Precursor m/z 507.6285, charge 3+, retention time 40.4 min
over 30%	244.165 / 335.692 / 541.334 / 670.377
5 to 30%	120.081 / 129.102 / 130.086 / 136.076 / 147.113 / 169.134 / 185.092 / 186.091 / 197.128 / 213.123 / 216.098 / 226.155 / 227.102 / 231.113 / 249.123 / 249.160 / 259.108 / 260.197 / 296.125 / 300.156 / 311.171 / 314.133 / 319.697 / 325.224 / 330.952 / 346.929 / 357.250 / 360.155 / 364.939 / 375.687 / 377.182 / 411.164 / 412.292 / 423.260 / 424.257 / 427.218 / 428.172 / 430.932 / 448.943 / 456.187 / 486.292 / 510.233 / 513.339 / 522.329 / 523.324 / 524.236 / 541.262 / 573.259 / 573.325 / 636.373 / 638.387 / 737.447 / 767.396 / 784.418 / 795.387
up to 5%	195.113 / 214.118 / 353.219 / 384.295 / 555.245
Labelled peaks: {"y1": 147.113, "y2": 244.165, "y3": 357.250, "y4": 486.292, "y5": 573.325, "y6": 670.377, "y6++": 335.692, "y7": 784.418, "b4": 412.292, "b5": 541.334, "b6": 638.387, "b6++": 319.697, "y1-H2O": 129.102, "y1-NH3": 130.086, "y2-H2O": 226.155, "y7-NH3": 767.396, "b5-H2O": 523.324, "a4": 384.295, "a5": 513.339, "PV-CO internal": 169.134, "PS internal": 185.092, "PV internal": 197.128, "VN internal": 214.118, "EP internal": 227.102, "PSE-H2O internal": 296.125, "AVE internal": 300.156, "PVN internal": 311.171, "PSE internal": 314.133, "PSEL internal": 427.218}
Peptide call: KIAVEPVNPSELPK, confident
Elemental formula: C69H117N17O21; Calculated monoisotopic mass: 1519.8610 Da; Precursor mass error: +1.8 ppm; Intensity explained: 62%; Bonds covered: 10 of 13; Protein: 116 kDa U5 small nuclear ribonucleoprotein component (EFTUD2, Q15029); Protein positions: 589-602; Organism: Homo sapiens; Measured neutral mass: 1519.864 Da; Residues the ladder does not order: K1-V4

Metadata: The sample originates from Homo sapiens. Fragmentation technique: HCD.